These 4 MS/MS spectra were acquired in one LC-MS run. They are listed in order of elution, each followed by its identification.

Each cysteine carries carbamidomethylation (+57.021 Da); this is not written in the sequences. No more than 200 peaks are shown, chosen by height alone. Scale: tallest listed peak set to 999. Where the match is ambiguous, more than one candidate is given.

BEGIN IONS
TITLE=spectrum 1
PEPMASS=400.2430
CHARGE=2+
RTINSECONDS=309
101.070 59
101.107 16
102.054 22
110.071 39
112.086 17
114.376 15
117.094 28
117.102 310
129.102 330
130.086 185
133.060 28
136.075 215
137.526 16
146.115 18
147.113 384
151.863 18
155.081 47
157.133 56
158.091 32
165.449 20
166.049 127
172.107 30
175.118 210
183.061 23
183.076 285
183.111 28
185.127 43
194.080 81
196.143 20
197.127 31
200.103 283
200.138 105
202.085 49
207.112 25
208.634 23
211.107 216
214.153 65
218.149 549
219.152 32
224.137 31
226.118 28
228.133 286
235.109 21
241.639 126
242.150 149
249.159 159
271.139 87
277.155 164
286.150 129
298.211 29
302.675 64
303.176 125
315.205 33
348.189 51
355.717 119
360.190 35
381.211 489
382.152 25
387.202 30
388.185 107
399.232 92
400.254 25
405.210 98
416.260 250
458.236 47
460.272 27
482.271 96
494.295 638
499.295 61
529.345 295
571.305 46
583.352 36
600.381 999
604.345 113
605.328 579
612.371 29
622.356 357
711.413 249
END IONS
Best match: AQALLQR (firm)
Explained intensity: 30%
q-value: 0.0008
Observed mass: 798.471 Da
Peak annotations: Imm-Q (101.070), Imm-R-NH3 (112.086), y1-NH3 (158.091), a2 (172.107), y1 (175.118), b2-NH3 (183.076), b2 (200.103), b3 (271.139), y2-NH3 (286.150), int ALL (298.211), y2 (303.176), y3 (416.260), y4 (529.345), y5-NH3 (583.352), y5 (600.381), y6-NH3 (711.413)

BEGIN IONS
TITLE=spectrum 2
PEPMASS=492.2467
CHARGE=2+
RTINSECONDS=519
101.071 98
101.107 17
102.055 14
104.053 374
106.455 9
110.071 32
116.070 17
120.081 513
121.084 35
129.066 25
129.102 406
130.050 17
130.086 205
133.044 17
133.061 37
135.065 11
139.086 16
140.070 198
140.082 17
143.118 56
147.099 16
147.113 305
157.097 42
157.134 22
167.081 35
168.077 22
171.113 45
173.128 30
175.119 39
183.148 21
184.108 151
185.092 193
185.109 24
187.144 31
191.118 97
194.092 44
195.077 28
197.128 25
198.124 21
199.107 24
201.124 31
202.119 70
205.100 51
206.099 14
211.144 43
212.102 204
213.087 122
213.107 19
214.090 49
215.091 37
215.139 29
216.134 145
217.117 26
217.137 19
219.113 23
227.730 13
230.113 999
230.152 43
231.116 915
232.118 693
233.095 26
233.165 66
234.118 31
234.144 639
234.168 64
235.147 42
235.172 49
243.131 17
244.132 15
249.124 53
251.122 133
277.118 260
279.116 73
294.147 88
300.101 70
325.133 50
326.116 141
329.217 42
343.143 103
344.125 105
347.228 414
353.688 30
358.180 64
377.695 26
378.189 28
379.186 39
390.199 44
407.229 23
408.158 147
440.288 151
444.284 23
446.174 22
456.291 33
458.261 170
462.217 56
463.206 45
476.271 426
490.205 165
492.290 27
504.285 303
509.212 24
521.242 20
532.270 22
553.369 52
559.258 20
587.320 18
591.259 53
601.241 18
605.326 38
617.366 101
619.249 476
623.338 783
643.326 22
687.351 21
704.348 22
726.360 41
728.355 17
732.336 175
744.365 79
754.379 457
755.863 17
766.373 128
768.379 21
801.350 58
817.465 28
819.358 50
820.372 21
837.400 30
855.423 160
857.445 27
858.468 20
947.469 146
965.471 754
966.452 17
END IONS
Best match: QTMFELSK (firm)
Explained intensity: 56%
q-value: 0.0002
Observed mass: 982.479 Da
Peak annotations: a1 (101.071), Imm-K (101.107), Imm-E (102.055), Imm-M (104.053), Imm-F (120.081), Imm-F 13C (121.084), y1-H2O (129.102), y1-NH3 (130.086), y1 (147.113), int LS-CO (173.128), int LS (201.124), a2 (202.119), int TM-CO (205.100), b2-H2O (212.102), b2-NH3 (213.087), b2-H2O 13C (213.107), y2-H2O (216.134), y2-NH3 (217.117), y2-H2O 13C (217.137), b2 (230.113), int TM (233.095), y2 (234.144), y2 13C (235.147), int FE-CO (249.124), int MF-CO (251.122), int FE (277.118), int MF (279.116), y3-H2O (329.217), b3-H2O (343.143), b3-NH3 (344.125), y3 (347.228), y6(2+) (377.695), int FEL (390.199), int MFE (408.158), y4-H2O (458.261), y4 (476.271), int MFEL (521.242), y5-H2O (605.326), b5-H2O (619.249), y5 (623.338), b6-H2O (732.336), y6 (754.379), y7 (855.423)

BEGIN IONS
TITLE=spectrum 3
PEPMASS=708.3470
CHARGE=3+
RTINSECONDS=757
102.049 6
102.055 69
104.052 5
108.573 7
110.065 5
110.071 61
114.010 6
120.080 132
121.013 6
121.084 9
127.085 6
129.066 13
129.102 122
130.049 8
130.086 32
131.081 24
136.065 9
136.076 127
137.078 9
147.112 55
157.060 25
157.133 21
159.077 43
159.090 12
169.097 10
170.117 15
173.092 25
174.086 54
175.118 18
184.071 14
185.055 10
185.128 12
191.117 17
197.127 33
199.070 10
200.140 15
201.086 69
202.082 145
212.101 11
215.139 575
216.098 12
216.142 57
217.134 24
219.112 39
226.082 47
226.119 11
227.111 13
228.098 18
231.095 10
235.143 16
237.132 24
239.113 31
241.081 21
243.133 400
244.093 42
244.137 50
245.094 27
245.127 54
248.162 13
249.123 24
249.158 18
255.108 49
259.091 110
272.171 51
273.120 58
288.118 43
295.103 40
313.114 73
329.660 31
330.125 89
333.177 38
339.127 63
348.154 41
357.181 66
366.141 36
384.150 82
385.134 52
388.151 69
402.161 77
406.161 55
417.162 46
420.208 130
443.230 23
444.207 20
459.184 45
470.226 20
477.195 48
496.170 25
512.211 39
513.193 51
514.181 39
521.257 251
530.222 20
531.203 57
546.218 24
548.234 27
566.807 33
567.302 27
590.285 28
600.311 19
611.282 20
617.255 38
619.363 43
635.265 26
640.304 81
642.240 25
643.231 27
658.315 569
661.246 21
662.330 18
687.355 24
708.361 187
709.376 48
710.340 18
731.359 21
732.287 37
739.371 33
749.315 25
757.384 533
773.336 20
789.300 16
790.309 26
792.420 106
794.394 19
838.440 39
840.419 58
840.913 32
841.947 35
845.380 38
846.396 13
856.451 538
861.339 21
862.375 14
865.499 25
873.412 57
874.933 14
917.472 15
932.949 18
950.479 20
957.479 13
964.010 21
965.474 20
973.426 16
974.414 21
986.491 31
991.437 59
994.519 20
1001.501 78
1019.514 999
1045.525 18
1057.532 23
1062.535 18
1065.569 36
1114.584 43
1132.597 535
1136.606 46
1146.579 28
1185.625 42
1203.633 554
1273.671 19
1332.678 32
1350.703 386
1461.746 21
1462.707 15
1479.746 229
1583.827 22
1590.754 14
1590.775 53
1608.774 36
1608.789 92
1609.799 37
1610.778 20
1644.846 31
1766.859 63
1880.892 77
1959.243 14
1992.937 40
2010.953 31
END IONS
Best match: IENSAEEFALYVVHTSGEK (firm)
Explained intensity: 74%
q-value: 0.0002
Observed mass: 2122.019 Da
Peak annotations: Imm-E (102.055), Imm-H (110.071), Imm-F (120.080), Imm-F 13C (121.084), y1-H2O (129.102), y1-NH3 (130.086), int SA-CO (131.081), Imm-Y (136.076), Imm-Y 13C (137.078), y1 (147.112), int AL-CO (157.133), int SA (159.077), int AE-CO (173.092), int NS-CO (174.086), int NS-H2O (184.071), int AL (185.128), int FA-CO (191.117), int AE (201.086), int NS (202.082), a2 (215.139), int EN-CO (216.098), a2 13C (216.142), int FA (219.112), int EN-H2O (226.082), int EE-CO (231.095), int VH (237.132), int HT (239.113), int EE-H2O (241.081), b2 (243.133), int EN (244.093), b2 13C (244.137), int NSA-H2O (255.108), int EE (259.091), int NSA (273.120), int SAE (288.118), y6(2+) (329.660), y3 (333.177), int EFA (348.154), int EEF-H2O (388.151), int ENSA (402.161), int EEF (406.161), int SAEE (417.162), y4 (420.208), b4 (444.207), int AEEF (477.195), y5 (521.257), y10(2+) (566.807), y6-H2O (640.304), y6 (658.315), y7-H2O (739.371), y7 (757.384), b7 (773.336), y8-H2O (838.440), y15(2+) (840.419), y8 (856.451), y16-H2O(2+) (874.933), b9-H2O (973.426), b9-NH3 (974.414), b9 (991.437), y9-H2O (1001.501), y9 (1019.514), y10-H2O (1114.584), y10 (1132.597), y11-H2O (1185.625), y11 (1203.633), y12 (1350.703), y13-H2O (1461.746), y13-NH3 (1462.707), y13 (1479.746), y14-H2O (1590.775), y14 (1608.789), y14 13C (1609.799), y16 (1766.859), y17 (1880.892)

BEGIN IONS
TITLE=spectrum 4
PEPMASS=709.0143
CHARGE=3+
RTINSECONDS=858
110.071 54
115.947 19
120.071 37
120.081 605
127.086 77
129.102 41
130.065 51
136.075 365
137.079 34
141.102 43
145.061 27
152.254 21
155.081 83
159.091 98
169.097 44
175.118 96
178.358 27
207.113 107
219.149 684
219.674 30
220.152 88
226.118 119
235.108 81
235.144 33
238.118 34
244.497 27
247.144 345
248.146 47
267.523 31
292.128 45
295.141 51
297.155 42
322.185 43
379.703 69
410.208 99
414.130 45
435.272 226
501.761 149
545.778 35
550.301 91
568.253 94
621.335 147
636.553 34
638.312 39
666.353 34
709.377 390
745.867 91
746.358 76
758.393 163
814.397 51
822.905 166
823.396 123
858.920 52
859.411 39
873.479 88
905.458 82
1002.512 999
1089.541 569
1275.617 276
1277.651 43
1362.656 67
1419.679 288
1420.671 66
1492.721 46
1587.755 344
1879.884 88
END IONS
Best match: FVYAGPAGSWSPFHADIFR (firm)
Explained intensity: 83%
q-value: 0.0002
Observed mass: 2124.021 Da
Peak annotations: Imm-H (110.071), Imm-F (120.081), int GP-CO (127.086), Imm-Y (136.075), Imm-Y 13C (137.079), int PA-CO (141.102), int GS (145.061), int GP (155.081), Imm-W (159.091), int PA (169.097), y1 (175.118), int YA-CO (207.113), a2 (219.149), a2 13C (220.152), int AGP (226.118), int YA (235.108), b2 (247.144), b2 13C (248.146), int YAG (292.128), int AGPA (297.155), y2 (322.185), y6(2+) (379.703), b3 (410.208), y3 (435.272), y8(2+) (501.761), y4 (550.301), int PFHAD (568.253), y5 (621.335), y10(2+) (638.312), y13(2+) (745.867), y6 (758.393), y15-NH3(2+) (814.397), y15(2+) (822.905), y7 (905.458), y8 (1002.512), y9 (1089.541), y10 (1275.617), y11 (1362.656), y12 (1419.679), y12 13C (1420.671), y14 (1587.755)

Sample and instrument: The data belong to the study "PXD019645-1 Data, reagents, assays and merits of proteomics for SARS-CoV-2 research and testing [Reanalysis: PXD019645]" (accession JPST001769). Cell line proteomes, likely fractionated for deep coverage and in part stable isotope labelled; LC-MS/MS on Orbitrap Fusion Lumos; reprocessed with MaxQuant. Peptides were produced with trypsin as the protease. The instrument in this experiment was Orbitrap Fusion Lumos.